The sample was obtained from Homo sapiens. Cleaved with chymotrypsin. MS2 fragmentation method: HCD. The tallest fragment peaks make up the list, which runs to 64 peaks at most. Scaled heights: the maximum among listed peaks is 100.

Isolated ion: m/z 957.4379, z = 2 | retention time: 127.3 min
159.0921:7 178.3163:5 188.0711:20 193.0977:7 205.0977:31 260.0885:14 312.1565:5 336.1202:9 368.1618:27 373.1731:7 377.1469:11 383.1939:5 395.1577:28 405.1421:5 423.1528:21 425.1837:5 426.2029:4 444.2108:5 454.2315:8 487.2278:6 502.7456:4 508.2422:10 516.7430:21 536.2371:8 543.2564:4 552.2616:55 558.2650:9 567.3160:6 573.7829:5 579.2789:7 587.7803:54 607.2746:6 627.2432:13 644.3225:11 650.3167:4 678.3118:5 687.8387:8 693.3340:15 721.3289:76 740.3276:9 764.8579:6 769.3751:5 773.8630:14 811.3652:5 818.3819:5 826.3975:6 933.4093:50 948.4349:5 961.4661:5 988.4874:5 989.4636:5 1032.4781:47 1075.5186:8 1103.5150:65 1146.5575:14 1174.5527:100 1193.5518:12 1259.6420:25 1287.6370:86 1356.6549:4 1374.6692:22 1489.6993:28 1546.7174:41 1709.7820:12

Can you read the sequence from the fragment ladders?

A precursor at m/z 957.4379 with charge 2+ means a neutral mass of 1912.861 Da.

y ladder (C-terminus first), start = water + proton (19.018):
y1 205.0977: +186.0799 = W
y2 368.1618: +163.0641 = Y
y3 425.1837: +57.0219 = G
y5 627.2432: +202.0595 = perhaps A + M, or D + S (order unknown)
y6 740.3276: +113.0844 = L/I
y7 811.3652: +71.0376 = A
y? 1193.5518: +382.1866 = residues left unassigned
From the end of the y ladder to the whole peptide (MH+): 720.32 = residues left unassigned

For the b series, read from the N-terminus and start from a proton (1.007):
b? 487.2278: +486.2205 = residues left unassigned
b? 558.2650: +71.0372 = A
b? 721.3289: +163.0639 = Y
b? 818.3819: +97.0530 = P
b? 933.4093: +115.0274 = D
b? 1032.4781: +99.0688 = V
b? 1103.5150: +71.0369 = A
b? 1174.5527: +71.0377 = A
b? 1287.6370: +113.0843 = L/I
b? 1374.6692: +87.0322 = S
b? 1489.6993: +115.0301 = D
b? 1546.7174: +57.0181 = G
b? 1709.7820: +163.0646 = Y
What remains between the final b ion and the whole peptide (MH+, less water)? 186.08 = W

Together the steps give <gap 486.2205>AYPDVAALSDGYW, with each open stretch written as its mass. Leu and Ile weigh the same, so both are written L.

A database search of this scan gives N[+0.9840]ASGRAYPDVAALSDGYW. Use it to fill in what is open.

- N[+0.9840]ASGR: calculated 486.219, observed 486.2205
Whole peptide: calculated 1912.859 Da, measured 1912.861.

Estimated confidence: 95%
Identified fragments: [(205.0977, "y1"), (368.1618, "y2"), (425.1837, "y3"), (627.2432, "y5"), (740.3276, "y6"), (811.3652, "y7"), (1193.5518, "y11"), (487.2278, "b5"), (558.2650, "b6"), (721.3289, "b7"), (818.3819, "b8"), (933.4093, "b9"), (1032.4781, "b10"), (516.7430, "b10^2"), (1103.5150, "b11"), (552.2616, "b11^2"), (1174.5527, "b12"), (587.7803, "b12^2"), (1287.6370, "b13"), (644.3225, "b13^2"), (1374.6692, "b14"), (687.8387, "b14^2"), (1489.6993, "b15"), (1546.7174, "b16"), (773.8630, "b16^2"), (1709.7820, "b17"), (543.2564, "b11-18^2"), (1356.6549, "b14-18"), (764.8579, "b16-18^2"), (693.3340, "a7"), (1075.5186, "a11"), (1146.5575, "a12"), (1259.6420, "a13"), (948.4349, "p-18^2"), (260.0885, "SDG internal"), (312.1565, "PDV internal"), (336.1202, "DGY internal"), (373.1731, "LSDG internal"), (383.1939, "PDVA internal"), (423.1528, "SDGY internal"), (454.2315, "PDVAA internal"), (567.3160, "PDVAAL internal"), (159.0921, "W immonium")]